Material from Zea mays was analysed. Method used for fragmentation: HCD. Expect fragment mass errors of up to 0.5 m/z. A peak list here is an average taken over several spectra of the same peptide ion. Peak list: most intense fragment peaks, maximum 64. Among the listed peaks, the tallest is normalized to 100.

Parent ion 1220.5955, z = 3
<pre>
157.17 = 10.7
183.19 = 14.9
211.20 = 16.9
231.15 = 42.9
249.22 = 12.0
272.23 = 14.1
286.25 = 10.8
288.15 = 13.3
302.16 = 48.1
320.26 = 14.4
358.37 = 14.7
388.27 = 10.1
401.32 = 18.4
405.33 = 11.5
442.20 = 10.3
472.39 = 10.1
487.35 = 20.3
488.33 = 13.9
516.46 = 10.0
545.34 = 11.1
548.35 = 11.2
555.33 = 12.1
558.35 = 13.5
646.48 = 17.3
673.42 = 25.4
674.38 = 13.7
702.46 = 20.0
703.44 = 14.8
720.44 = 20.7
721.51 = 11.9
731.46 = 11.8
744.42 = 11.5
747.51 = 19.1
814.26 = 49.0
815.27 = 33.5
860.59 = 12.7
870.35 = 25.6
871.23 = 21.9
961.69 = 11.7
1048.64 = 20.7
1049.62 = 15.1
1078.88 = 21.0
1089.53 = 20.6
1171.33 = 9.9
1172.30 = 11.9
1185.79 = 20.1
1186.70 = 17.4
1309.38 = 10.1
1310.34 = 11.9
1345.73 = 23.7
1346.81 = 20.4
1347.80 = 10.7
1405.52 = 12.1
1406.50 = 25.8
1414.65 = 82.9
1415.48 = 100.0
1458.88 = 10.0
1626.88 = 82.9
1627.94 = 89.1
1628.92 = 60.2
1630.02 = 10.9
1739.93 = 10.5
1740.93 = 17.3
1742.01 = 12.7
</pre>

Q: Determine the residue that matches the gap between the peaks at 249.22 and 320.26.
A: Subtraction gives 71.04, which matches the residue mass of alanine (A) (71.04).

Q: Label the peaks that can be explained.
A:
ion	m/z
y1-H2O	157.17
b2-H2O	231.15
b2	249.22
y2	272.23
b3-H2O	302.16
b3	320.26
a4	405.33
y4	545.34
b5	548.35
y5	646.48
y11++	673.42
b7-H2O	702.46
b7	720.44
b7 isotope	721.51
y6	747.51
y14++	814.26
y7	860.59
y8	961.69
y9	1048.64
y9 isotope	1049.62
y21++	1171.33
y10	1185.79
y10 isotope	1186.70
y23++	1309.38
y11	1345.73
y11 isotope	1346.81
y25-H2O++	1405.52
y25++	1414.65
y12	1458.88
y14	1626.88
y14 isotope	1627.94
y15	1739.93

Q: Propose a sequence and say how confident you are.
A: FTAIDDGLPLFEADATQDIPALC(+57.02)HSTLTTC(+57.02)LPR (confidence 0.99)

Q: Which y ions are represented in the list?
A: y2, y4, y5, y6, y7, y8, y9, y10, y11, y12, y14, y15, y21, y23 and y25.

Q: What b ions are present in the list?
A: b2, b3, b5 and b7.

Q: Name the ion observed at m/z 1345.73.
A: The m/z 1345.73 peak is y11, meaning the last 11 residues (CHSTLTTCLPR), charge 1+.